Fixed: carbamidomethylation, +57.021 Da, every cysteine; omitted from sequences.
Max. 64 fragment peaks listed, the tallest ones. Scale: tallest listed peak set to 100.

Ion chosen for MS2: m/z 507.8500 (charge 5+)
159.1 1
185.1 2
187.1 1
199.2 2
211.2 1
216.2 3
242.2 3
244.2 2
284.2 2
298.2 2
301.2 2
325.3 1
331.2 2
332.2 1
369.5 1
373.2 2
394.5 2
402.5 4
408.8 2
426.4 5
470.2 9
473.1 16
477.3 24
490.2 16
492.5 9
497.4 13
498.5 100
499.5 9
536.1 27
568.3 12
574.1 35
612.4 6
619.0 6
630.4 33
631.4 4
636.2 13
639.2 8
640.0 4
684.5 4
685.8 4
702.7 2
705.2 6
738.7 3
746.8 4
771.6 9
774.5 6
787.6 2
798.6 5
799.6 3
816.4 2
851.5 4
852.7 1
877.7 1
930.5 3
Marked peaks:
| m/z | ion |
|---|---|
| 639.2 | y11++ |
| 746.8 | y13++ +SQ |
| 498.5 | y13+++ |
| 536.1 | y14+++ +L |
| 574.1 | y15+++ +N |
| 636.2 | y16+++ +W |
| 216.2 | b2 +QS |
| 930.5 | b8 |
| 492.5 | y13-H2O+++ |
| 851.5 | y15-H2O++ |
| 473.1 | a5 |
Match: QSVEGEWNLSQVGNHAHELQHK[+8.0142] [highly likely, 90%]
Precursor mass error: -0.2 ppm
Backbone bonds with an ion: 6 of 21
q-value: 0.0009
Species: Staphylococcus aureus
Observed mass: 2534.214 Da

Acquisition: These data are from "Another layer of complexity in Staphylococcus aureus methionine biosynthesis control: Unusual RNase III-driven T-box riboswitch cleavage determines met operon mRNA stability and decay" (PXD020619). organism=Staphylococcus aureus subsp. aureus str. Newman. Conditions of this sample: strain: Newman; material: cells; medium: chemically defined medium without methionine; treatment: methionine addition after methionine deprivation; dose: 10 mM methionine. Enzyme used for proteolysis: trypsin. Fragments were measured at unit resolution, so match them within 0.5 m/z.